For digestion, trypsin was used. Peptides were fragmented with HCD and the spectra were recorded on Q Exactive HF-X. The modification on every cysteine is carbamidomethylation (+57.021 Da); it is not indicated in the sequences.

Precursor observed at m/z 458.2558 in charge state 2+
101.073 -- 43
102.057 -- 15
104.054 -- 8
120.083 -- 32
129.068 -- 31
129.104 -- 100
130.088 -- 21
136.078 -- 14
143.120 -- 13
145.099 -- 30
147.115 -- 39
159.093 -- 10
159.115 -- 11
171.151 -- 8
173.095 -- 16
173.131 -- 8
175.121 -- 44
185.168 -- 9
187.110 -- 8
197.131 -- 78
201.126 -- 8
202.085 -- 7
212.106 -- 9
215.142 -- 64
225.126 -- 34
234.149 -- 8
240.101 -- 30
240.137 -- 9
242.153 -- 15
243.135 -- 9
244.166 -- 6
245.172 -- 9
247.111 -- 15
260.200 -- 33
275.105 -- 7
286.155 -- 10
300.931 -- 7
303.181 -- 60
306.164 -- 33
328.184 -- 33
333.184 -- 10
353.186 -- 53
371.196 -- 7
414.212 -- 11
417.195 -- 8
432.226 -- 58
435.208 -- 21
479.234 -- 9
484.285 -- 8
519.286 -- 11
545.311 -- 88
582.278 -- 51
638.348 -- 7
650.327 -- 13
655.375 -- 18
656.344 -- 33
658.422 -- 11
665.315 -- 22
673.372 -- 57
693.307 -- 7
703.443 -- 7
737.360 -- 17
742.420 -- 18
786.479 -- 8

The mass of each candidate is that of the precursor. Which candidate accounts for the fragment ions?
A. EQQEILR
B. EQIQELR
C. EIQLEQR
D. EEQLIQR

Answer: C
The number of matched b and y ions is 1 for A, 3 for B, 8 for C and 2 for D.

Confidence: 99%
Annotation:
- immonium Q, 101.073
- a(1), 102.057
- y(1), 175.121
- a(2), 215.142
- b(2)-18, 225.126
- b(2), 243.135
- y(2)-17, 286.155
- y(2), 303.181
- y(5)-18^2, 328.184
- b(3)-18, 353.186
- b(3), 371.196
- y(3)-18, 414.212
- y(3), 432.226
- b(4), 484.285
- y(4), 545.311
- y(5)-17, 656.344
- y(5), 673.372